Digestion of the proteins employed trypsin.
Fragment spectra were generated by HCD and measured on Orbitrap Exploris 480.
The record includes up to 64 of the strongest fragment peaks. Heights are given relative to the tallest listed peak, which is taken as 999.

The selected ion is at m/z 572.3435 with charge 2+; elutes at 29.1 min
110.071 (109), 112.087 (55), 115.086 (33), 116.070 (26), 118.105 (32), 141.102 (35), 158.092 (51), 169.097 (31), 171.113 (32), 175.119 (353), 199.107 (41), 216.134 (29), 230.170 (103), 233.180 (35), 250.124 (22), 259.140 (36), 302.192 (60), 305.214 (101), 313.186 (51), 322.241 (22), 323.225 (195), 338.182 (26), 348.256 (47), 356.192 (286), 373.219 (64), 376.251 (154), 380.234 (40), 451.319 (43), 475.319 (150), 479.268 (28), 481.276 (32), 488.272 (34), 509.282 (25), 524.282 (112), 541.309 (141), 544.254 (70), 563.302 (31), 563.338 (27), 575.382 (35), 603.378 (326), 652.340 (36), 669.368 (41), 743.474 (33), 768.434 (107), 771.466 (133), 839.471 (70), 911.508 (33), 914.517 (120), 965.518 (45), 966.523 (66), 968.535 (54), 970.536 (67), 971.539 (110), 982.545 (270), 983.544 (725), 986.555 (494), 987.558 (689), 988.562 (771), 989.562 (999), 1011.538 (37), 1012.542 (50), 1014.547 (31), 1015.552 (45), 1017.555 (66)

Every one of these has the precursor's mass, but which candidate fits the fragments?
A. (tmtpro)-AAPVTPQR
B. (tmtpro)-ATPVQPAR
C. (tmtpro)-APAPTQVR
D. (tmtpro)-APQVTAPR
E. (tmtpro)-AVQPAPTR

E fits best.

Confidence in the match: confident, 99%
Annotated peaks: 112.087 = immonium R-NH3; 158.092 = y1-NH3; 175.119 = y1; 259.140 = y2-NH3; 305.214 = intact tag; 348.256 = a1; 356.192 = y3-NH3; 373.219 = y3; 376.251 = b1; 475.319 = b2; 524.282 = y5-NH3; 541.309 = y5; 563.338 = parent-H2O(2+); 575.382 = a3; 603.378 = b3; 652.340 = y6-NH3; 669.368 = y6; 743.474 = a5; 768.434 = y7; 771.466 = b5